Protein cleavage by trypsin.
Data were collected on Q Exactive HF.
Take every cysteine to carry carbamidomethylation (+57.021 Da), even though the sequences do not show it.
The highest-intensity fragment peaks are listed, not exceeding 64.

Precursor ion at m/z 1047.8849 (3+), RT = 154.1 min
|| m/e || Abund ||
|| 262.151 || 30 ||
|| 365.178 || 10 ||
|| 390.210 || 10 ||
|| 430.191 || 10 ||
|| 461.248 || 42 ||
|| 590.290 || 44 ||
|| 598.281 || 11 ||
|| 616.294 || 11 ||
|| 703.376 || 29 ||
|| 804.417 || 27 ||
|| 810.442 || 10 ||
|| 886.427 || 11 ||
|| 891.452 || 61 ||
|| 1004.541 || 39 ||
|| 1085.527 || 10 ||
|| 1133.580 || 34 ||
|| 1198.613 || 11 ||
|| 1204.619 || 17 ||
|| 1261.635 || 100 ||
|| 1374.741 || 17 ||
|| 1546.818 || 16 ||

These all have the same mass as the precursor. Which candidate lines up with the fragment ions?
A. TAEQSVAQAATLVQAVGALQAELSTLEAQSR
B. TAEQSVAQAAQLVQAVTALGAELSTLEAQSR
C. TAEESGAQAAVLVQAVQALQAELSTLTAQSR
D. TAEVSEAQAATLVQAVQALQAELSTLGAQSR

B fits best.

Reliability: 99%
Identified fragments: 1261.635 y12 | 891.452 y8 | 590.290 y5 | 461.248 y4 | 1004.541 y9 | 1133.580 y10 | 262.151 y2 | 703.376 y6 | 804.417 y7 | 1204.619 y11 | 1374.741 y13 | 1546.818 y15 | 598.281 b6-18 | 886.427 b9 | 616.294 b6 | 1198.613 b12 | 1085.527 b11 | 390.210 y3 | 430.191 b4